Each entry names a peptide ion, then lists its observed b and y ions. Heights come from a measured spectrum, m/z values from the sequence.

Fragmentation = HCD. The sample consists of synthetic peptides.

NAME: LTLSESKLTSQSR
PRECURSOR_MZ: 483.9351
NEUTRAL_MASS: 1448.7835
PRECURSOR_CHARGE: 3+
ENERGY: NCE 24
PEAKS
215.139 = 21.0 <b2>
453.754 = 8.0 <y8^2+>
477.242 = 4.0 <y4>
518.275 = 6.0 <y9^2+>
561.791 = 42.0 <y10^2+>
578.289 = 8.0 <y5>
618.333 = 100.0 <y11^2+>
668.857 = 50.0 <y12^2+>
691.373 = 8.0 <y6>
759.425 = 2.0 <b7>
819.468 = 1.0 <y7>
906.500 = 1.0 <y8>

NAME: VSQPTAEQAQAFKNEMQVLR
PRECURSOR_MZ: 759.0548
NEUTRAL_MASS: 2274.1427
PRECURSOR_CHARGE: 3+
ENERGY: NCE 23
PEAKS
187.108 = 3.0 <b2>
315.166 = 5.0 <b3>
618.332 = 1.0 <y10^2+>
717.880 = 2.0 <y12^2+>
781.909 = 3.0 <y13^2+>
846.430 = 5.0 <y14^2+>
881.949 = 3.0 <y15^2+>
932.473 = 4.0 <y16^2+>
980.999 = 100.0 <y17^2+>
1045.028 = 4.0 <y18^2+>
1088.544 = 3.0 <y19^2+>

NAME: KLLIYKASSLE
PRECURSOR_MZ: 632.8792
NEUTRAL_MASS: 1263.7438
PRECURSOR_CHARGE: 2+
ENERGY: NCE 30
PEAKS
148.060 = 60.0 <y1>
242.186 = 46.7 <b2>
261.145 = 31.1 <y2>
348.177 = 4.4 <y3>
355.270 = 37.8 <b3>
468.354 = 46.7 <b4>
559.353 = 13.3 <b10^2+>
631.418 = 26.7 <b5>
634.341 = 37.8 <y6>
759.513 = 8.9 <b6>
797.404 = 80.0 <y7>
830.550 = 8.9 <b7>
910.488 = 60.0 <y8>
917.582 = 11.1 <b8>
1023.572 = 100.0 <y9>
1117.698 = 8.9 <b10>
1136.656 = 33.3 <y10>

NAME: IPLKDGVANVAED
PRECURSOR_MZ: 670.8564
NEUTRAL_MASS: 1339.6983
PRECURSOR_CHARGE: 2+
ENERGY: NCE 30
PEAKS
134.045 = 14.8 <y1>
211.144 = 37.0 <b2>
263.087 = 66.7 <y2>
324.228 = 13.0 <b3>
334.124 = 51.9 <y3>
433.193 = 14.8 <y4>
452.323 = 11.1 <b4>
454.764 = 72.2 <b9^2+>
504.298 = 87.1 <b10^2+>
539.816 = 44.4 <b11^2+>
547.236 = 7.4 <y5>
567.350 = 9.3 <b5>
604.338 = 40.7 <b12^2+>
614.314 = 94.4 <y12^2+>
618.273 = 11.1 <y6>
723.440 = 31.5 <b7>
794.477 = 37.0 <b8>
908.520 = 100.0 <b9>
1007.588 = 98.1 <b10>
1017.485 = 13.0 <y10>
1078.625 = 83.3 <b11>
1130.569 = 18.5 <y11>
1227.622 = 24.1 <y12>

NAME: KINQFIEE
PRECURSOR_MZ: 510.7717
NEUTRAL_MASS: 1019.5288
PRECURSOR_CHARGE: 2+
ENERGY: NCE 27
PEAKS
148.060 = 96.9 <y1>
242.186 = 4.6 <b2>
242.648 = 3.1 <b4^2+>
277.103 = 38.5 <y2>
316.182 = 7.7 <b5^2+>
356.229 = 4.6 <b3>
372.724 = 1.5 <b6^2+>
484.288 = 30.8 <b4>
537.255 = 3.1 <y4>
631.356 = 87.7 <b5>
744.440 = 100.0 <b6>
873.483 = 49.2 <b7>

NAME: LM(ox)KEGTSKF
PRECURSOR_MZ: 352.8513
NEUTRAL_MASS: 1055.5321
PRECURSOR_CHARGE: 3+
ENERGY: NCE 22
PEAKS
166.086 = 11.0 <y1>
241.634 = 2.0 <y4^2+>
259.636 = 3.0 <b4^2+>
261.127 = 3.0 <b2>
288.147 = 2.0 <b5^2+>
294.181 = 3.0 <y2>
338.670 = 1.0 <b6^2+>
381.213 = 9.0 <y3>
398.714 = 21.0 <y7^2+>
446.234 = 8.0 <b8^2+>
472.231 = 100.0 <y8^2+>
482.261 = 4.0 <y4>
539.282 = 8.0 <y5>
668.325 = 7.0 <y6>

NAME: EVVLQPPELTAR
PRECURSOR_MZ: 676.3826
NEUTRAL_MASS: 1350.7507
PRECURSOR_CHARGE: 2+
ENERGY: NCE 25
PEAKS
229.118 = 11.0 <b2>
328.187 = 21.0 <b3>
392.222 = 9.0 <y7^2+>
441.271 = 10.0 <b4>
456.251 = 2.0 <y8^2+>
569.329 = 10.0 <b5>
686.383 = 4.0 <y6>
783.436 = 100.0 <y7>
911.495 = 17.0 <y8>
1024.579 = 10.0 <y9>
1123.647 = 3.0 <y10>

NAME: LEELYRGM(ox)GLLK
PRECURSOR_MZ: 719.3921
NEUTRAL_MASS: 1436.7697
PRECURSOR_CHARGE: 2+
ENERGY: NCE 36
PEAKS
147.113 = 100.0 <y1>
243.134 = 82.0 <b2>
260.197 = 55.0 <y2>
372.177 = 40.0 <b3>
373.281 = 4.0 <y3>
430.302 = 10.0 <y4>
485.261 = 7.0 <b4>
533.255 = 6.0 <b9^2+>
598.329 = 8.0 <y10^2+>
662.850 = 6.0 <y11^2+>
804.425 = 13.0 <b6>
861.446 = 3.0 <b7>
953.524 = 8.0 <y8>
1065.503 = 29.0 <b9>
1178.587 = 28.0 <b10>
1195.650 = 10.0 <y10>
1291.672 = 7.0 <b11>

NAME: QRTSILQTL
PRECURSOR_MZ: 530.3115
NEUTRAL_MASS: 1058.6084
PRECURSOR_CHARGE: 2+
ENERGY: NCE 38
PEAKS
132.102 = 29.0 <y1>
233.150 = 48.0 <y2>
285.167 = 6.0 <b2>
293.669 = 2.0 <b5^2+>
350.211 = 3.0 <b6^2+>
361.208 = 1.0 <y3>
386.215 = 2.0 <b3>
473.247 = 21.0 <b4>
586.331 = 100.0 <b5>
699.415 = 89.0 <b6>
827.473 = 50.0 <b7>
928.521 = 3.0 <b8>

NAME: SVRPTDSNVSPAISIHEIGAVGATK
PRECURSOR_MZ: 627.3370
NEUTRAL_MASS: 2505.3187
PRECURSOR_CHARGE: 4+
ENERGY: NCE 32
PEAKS
147.113 = 7.0 <y1>
187.108 = 7.0 <b2>
248.160 = 9.0 <y2>
319.198 = 3.0 <y3>
328.672 = 2.0 <b6^2+>
343.209 = 10.0 <b3>
372.188 = 3.0 <b7^2+>
376.219 = 12.0 <y4>
429.209 = 14.0 <b8^2+>
475.287 = 5.0 <y5>
478.743 = 19.0 <b9^2+>
488.612 = 32.0 <y15^3+>
491.769 = 12.0 <y10^2+>
517.623 = 3.0 <y16^3+>
522.259 = 15.0 <b10^2+>
541.309 = 2.0 <b5>
546.325 = 3.0 <y6>
548.311 = 4.0 <y11^2+>
591.828 = 14.0 <y12^2+>
603.346 = 18.0 <y7>
648.370 = 20.0 <y13^2+>
656.336 = 17.0 <b6>
683.888 = 20.0 <y14^2+>
716.430 = 14.0 <y8>
732.414 = 100.0 <y15^2+>
743.368 = 15.0 <b7>
775.930 = 44.0 <y16^2+>
825.465 = 3.0 <y17^2+>
845.473 = 16.0 <y9>
857.411 = 95.0 <b8>
956.480 = 12.0 <b9>
982.532 = 27.0 <y10>
983.516 = 12.0 <y20^2+>
1016.527 = 1.0 <b20^2+>
1043.512 = 9.0 <b10>
1095.616 = 5.0 <y11>
1182.648 = 11.0 <y12>
1295.732 = 2.0 <y13>
1366.769 = 1.0 <y14>